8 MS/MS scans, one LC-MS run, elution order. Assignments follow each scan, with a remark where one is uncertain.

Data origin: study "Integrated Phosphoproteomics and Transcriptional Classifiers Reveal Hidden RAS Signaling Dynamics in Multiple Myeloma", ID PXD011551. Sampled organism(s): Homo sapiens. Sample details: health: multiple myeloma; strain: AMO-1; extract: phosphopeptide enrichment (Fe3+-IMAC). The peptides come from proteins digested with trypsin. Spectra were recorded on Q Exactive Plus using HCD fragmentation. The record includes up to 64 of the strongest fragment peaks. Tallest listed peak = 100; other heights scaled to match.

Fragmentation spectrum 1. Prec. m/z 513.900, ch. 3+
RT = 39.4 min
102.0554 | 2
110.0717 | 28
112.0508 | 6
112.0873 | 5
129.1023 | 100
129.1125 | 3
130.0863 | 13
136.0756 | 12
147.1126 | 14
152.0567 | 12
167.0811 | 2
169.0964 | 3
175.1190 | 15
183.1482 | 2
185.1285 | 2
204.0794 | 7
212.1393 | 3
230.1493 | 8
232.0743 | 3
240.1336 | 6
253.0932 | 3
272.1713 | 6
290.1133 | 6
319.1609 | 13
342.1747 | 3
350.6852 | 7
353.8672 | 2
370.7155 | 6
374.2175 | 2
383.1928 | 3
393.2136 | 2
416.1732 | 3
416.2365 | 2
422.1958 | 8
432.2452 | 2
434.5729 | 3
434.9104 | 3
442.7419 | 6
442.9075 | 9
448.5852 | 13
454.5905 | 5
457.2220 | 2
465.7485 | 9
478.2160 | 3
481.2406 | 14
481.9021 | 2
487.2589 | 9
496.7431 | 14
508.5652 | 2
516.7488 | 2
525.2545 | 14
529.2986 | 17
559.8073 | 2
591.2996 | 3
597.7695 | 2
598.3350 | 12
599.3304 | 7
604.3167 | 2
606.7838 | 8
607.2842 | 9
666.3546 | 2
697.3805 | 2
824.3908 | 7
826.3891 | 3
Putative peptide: TKYGS[Phospho]QEHPIGDK - high, 99%
PTMs: phosphorylation on S5
Bonds covered: 7 of 12
Protein's organism: Homo sapiens
Precursor neutral mass: 1538.678 Da
Peaks accounted for: 102.0554 [imm. E], 110.0717 [imm. H], 129.1023 [y1-H2O], 130.0863 [y1-NH3], 136.0756 [imm. Y], 147.1126 [y1], 212.1393 [b2-H2O], 230.1493 [b2], 319.1609 [y3], 383.1928 [internal PIGD], 393.2136 [b3], 432.2452 [y4], 481.2406 [p-H3PO4(3+)], 496.7431 [y9-H3PO4(2+)], 525.2545 [y10-H3PO4(2+)], 529.2986 [y5], 606.7838 [y11-H3PO4(2+)], 607.2842 [y11-H3PO4(2+) M+1], 666.3546 [y6]

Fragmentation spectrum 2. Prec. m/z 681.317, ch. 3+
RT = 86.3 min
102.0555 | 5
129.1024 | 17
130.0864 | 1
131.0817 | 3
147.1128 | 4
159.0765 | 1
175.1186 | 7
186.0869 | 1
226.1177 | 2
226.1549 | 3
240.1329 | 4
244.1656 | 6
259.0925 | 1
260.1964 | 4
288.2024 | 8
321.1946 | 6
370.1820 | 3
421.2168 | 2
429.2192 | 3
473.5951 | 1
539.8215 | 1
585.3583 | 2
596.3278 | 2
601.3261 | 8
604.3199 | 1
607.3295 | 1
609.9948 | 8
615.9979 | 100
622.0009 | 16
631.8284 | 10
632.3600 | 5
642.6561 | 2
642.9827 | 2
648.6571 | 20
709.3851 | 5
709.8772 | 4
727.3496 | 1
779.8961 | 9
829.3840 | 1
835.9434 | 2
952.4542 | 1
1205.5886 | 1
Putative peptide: SAGGRPGSGPQLGT[Phospho]GRGT[Phospho]LR - fairly high, 90%
PTMs: phosphorylation on T14 and phosphorylation on T18
Bonds covered: 7 of 19
Protein's organism: Homo sapiens
Precursor neutral mass: 2040.929 Da
Peaks accounted for: 131.0817 [a2], 159.0765 [b2], 175.1186 [y1], 186.0869 [internal AGG], 288.2024 [y2], 321.1946 [y6-H3PO4(2+)], 370.1820 [y6(2+)], 429.2192 [b5], 648.6571 [p-H3PO4(3+)], 727.3496 [b9], 952.4542 [b11], 1205.5886 [b14-H3PO4]

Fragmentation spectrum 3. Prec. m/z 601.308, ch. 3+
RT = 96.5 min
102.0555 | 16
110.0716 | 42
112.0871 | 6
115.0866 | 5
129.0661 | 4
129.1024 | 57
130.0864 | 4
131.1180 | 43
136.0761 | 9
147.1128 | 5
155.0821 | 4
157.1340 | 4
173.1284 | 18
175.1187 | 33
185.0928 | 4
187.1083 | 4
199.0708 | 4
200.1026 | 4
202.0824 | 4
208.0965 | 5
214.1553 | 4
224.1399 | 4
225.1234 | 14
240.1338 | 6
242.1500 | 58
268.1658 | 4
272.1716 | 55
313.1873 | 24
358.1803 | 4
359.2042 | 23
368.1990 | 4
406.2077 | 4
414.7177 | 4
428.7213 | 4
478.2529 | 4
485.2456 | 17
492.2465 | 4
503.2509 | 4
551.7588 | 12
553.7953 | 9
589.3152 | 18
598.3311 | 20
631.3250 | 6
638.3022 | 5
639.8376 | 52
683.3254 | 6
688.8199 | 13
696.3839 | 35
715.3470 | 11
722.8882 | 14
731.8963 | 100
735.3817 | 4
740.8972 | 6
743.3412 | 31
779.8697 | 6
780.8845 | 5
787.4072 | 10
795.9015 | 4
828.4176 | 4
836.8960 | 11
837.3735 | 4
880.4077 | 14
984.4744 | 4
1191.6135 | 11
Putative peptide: LQAITAS[Phospho]SANLRHSPR - low, 50% or LQAITASSANLRHS[Phospho]PR - low, 40% or LQAITASS[Phospho]ANLRHSPR - very low, 10%
The doubt is over which residue is modified.
Protein's organism: Homo sapiens
Precursor neutral mass: 1800.902 Da
Peaks accounted for for the leading candidate: 110.0716 [imm. H], 112.0871 [imm. R-NH3], 175.1187 [y1], 185.0928 [internal SP], 200.1026 [internal QA], 214.1553 [a2], 224.1399 [b2-H2O], 225.1234 [b2-NH3], 242.1500 [b2], 272.1716 [y2], 313.1873 [b3], 359.2042 [y3], 478.2529 [y4-H2O], 553.7953 [y10-H3PO4(2+)], 589.3152 [y11-H3PO4(2+)], 638.3022 [y11(2+)], 639.8376 [y12-H3PO4(2+)], 688.8199 [y12(2+)], 696.3839 [y13-H3PO4(2+)], 731.8963 [y14-H3PO4(2+)], 780.8845 [y14(2+)]

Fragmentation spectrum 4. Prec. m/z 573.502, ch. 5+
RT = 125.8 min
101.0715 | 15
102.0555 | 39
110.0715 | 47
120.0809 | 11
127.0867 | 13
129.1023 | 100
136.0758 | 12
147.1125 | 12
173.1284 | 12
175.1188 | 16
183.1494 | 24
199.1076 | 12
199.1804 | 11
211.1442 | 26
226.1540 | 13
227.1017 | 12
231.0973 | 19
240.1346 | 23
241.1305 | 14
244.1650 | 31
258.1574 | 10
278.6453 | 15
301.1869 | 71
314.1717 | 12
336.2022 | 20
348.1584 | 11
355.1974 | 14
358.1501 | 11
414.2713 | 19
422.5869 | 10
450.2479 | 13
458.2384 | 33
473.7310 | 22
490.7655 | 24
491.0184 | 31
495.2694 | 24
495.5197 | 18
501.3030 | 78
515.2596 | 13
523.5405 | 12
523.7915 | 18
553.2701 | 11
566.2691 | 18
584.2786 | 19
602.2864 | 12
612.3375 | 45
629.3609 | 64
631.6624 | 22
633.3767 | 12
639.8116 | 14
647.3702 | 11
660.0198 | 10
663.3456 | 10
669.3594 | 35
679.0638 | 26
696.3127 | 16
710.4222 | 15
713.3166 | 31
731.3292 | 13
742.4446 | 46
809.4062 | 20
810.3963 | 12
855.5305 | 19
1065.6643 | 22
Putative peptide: TRTS[Phospho]SSETEEKKPEKPLILQSLGPK - very low, 35% or TRTSS[Phospho]SETEEKKPEKPLILQSLGPK - very low, 25% or TRT[Phospho]SSSETEEKKPEKPLILQSLGPK - very low, 15% or TRTSSS[Phospho]ETEEKKPEKPLILQSLGPK - very low, 15%
The doubt is over which residue is modified.
Protein's organism: Homo sapiens
Precursor neutral mass: 2862.474 Da
Peaks accounted for for the leading candidate: 101.0715 [imm. Q], 102.0555 [imm. E], 129.1023 [y1-H2O], 147.1125 [y1], 226.1540 [y2-H2O], 241.1305 [b2-NH3], 244.1650 [y2], 258.1574 [b2], 301.1869 [y3], 355.1974 [internal KPE], 414.2713 [y4], 501.3030 [y5], 515.2596 [b5-H3PO4], 602.2864 [b6-H3PO4], 612.3375 [y6-NH3], 629.3609 [y6], 679.0638 [y18(3+)], 731.3292 [b7-H3PO4], 742.4446 [y7], 855.5305 [y8], 1065.6643 [y10]

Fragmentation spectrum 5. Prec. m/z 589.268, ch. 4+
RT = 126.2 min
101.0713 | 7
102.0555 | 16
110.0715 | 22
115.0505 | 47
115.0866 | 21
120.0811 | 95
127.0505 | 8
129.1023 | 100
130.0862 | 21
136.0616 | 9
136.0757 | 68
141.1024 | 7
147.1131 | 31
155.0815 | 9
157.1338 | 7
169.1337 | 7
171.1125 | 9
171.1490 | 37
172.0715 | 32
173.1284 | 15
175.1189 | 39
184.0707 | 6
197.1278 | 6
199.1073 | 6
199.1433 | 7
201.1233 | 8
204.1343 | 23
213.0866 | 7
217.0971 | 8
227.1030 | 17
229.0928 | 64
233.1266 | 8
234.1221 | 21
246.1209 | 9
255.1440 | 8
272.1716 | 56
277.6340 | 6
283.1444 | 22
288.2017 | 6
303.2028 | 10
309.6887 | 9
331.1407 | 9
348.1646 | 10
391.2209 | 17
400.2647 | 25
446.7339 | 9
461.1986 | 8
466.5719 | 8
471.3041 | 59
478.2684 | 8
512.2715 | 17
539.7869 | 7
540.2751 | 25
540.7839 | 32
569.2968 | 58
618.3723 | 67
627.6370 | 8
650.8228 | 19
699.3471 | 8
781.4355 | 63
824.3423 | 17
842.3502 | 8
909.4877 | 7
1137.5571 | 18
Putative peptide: GGNFGGRSS[Phospho]GPYGGGGQYFAKPR - low, 50% or GGNFGGRS[Phospho]SGPYGGGGQYFAKPR - low, 45%
The doubt is over which residue is modified.
Protein's organism: Homo sapiens
Precursor neutral mass: 2353.043 Da
Peaks accounted for for the leading candidate: 101.0713 [imm. Q], 115.0505 [b2], 120.0811 [imm. F], 136.0757 [imm. Y], 155.0815 [internal GP], 172.0715 [internal GN], 175.1189 [y1], 229.0928 [b3], 255.1440 [y2-NH3], 272.1716 [y2], 309.6887 [y5(2+)], 391.2209 [y6(2+)], 400.2647 [y3], 446.7339 [y7-NH3(2+)], 466.5719 [y13(3+)], 471.3041 [y4], 512.2715 [y9(2+)], 540.7839 [y10(2+)], 569.2968 [y11(2+)], 618.3723 [y5], 650.8228 [y12(2+)], 699.3471 [y13(2+)], 781.4355 [y6], 909.4877 [y7]

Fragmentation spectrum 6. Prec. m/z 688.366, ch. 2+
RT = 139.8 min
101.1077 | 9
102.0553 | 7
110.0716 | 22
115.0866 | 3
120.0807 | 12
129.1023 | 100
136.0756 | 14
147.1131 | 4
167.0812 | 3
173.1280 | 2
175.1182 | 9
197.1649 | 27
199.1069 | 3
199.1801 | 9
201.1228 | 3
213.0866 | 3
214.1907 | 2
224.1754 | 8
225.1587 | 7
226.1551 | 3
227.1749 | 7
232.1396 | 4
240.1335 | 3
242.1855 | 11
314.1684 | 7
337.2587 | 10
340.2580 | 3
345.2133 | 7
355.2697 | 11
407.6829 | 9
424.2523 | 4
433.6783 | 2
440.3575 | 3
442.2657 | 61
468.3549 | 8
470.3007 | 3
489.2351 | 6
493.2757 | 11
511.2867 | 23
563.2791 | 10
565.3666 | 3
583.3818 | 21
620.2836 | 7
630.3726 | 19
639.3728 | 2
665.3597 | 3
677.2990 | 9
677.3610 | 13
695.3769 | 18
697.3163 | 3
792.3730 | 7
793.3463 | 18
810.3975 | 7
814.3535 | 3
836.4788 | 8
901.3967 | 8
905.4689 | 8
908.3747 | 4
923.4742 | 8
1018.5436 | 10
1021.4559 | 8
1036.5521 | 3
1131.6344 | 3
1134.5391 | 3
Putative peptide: KLLLDPSS[Phospho]PPTK - fairly high, 95%
PTMs: phosphorylation on S8
Bonds covered: 7 of 11
Protein's organism: Homo sapiens
Precursor neutral mass: 1374.717 Da
Peaks accounted for: 101.1077 [a1], 129.1023 [y1-H2O], 147.1131 [y1], 199.1069 [internal PT], 199.1801 [internal LL-CO], 213.0866 [internal DP], 214.1907 [a2], 224.1754 [b2-H2O], 225.1587 [b2-NH3], 227.1749 [internal LL], 242.1855 [b2], 337.2587 [b3-H2O], 340.2580 [internal LLL], 345.2133 [y3], 355.2697 [b3], 424.2523 [y4-H2O], 440.3575 [a4], 442.2657 [y4], 468.3549 [b4], 511.2867 [y5-H3PO4], 565.3666 [b5-H2O], 583.3818 [b5], 639.3728 [p-H3PO4(2+)], 695.3769 [y7-H3PO4], 793.3463 [y7], 810.3975 [y8-H3PO4], 836.4788 [b8-H3PO4], 908.3747 [y8], 923.4742 [y9-H3PO4], 1021.4559 [y9], 1036.5521 [y10-H3PO4], 1131.6344 [b11-H3PO4], 1134.5391 [y10]

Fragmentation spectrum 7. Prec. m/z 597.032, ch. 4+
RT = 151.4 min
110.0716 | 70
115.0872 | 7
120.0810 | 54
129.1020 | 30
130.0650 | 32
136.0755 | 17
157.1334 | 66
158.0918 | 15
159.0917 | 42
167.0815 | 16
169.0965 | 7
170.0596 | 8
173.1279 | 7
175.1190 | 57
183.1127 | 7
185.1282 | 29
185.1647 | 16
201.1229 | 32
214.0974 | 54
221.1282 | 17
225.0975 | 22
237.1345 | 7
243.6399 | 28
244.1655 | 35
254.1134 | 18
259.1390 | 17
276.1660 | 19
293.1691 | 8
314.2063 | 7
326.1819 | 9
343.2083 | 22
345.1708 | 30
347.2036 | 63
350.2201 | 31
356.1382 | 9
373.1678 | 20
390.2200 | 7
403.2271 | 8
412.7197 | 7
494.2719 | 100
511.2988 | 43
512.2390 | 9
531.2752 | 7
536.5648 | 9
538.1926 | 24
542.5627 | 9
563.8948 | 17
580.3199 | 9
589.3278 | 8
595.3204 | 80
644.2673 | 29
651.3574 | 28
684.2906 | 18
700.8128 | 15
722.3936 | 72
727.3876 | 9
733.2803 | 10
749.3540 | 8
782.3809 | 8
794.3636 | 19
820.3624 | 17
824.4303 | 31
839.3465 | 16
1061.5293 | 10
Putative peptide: LVHSGSGC[Carbamidomethyl]RS[Phospho]PSLGSDLTFATR - very low, 35% or LVHSGS[Phospho]GC[Carbamidomethyl]RSPSLGSDLTFATR - very low, 20% or LVHS[Phospho]GSGC[Carbamidomethyl]RSPSLGSDLTFATR - very low, 20% or LVHSGSGC[Carbamidomethyl]RSPS[Phospho]LGSDLTFATR - very low, 5%
The doubt is over which residue is modified.
Protein's organism: Homo sapiens
Precursor neutral mass: 2384.099 Da
Peaks accounted for for the leading candidate: 110.0716 [imm. H], 120.0810 [imm. F], 158.0918 [y1-NH3], 175.1190 [y1], 185.1647 [a2], 259.1390 [y2-NH3], 276.1660 [y2], 347.2036 [y3], 350.2201 [b3], 494.2719 [b5], 512.2390 [b10-H3PO4(2+)], 595.3204 [y5], 644.2673 [b12-H2O(2+)], 700.8128 [b13-H2O(2+)]

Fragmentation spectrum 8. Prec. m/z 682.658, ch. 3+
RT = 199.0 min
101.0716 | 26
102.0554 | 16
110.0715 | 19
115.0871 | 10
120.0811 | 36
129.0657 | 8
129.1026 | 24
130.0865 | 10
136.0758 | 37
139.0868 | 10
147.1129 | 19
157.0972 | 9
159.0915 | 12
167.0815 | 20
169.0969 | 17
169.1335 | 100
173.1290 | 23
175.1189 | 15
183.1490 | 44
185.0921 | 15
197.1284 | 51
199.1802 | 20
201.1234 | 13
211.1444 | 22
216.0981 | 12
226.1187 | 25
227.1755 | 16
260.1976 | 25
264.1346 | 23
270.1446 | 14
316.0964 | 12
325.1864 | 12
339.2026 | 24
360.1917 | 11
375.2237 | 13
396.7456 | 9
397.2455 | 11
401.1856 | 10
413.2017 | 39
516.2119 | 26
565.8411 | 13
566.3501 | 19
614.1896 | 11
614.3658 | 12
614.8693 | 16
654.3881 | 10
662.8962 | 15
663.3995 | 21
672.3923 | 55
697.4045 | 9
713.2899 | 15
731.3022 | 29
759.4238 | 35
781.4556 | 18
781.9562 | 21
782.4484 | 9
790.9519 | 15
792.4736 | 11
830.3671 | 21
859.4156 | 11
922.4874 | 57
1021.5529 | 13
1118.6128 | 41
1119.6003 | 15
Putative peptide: SLS[Phospho]MDSQVPVYSPSIDLK - fairly high, 90% or S[Phospho]LSMDSQVPVYSPSIDLK - very low, 5%
The doubt is over which residue is modified.
PTMs: phosphorylation on S3
Bonds covered: 10 of 17
Protein's organism: Homo sapiens
Precursor neutral mass: 2044.952 Da
Peaks accounted for for the leading candidate: 101.0716 [imm. Q], 129.1026 [y1-H2O], 130.0865 [y1-NH3], 136.0758 [imm. Y], 147.1129 [y1], 173.1290 [a2], 201.1234 [b2], 260.1976 [y2], 270.1446 [b3-H3PO4], 325.1864 [internal QVP], 360.1917 [internal PVY], 375.2237 [y3], 401.1856 [b4-H3PO4], 413.2017 [internal PSID], 516.2119 [b5-H3PO4], 614.1896 [b5], 654.3881 [y6-H2O], 672.3923 [y6], 731.3022 [b7-H3PO4], 759.4238 [y7], 830.3671 [b8-H3PO4], 922.4874 [y8], 1021.5529 [y9], 1118.6128 [y10]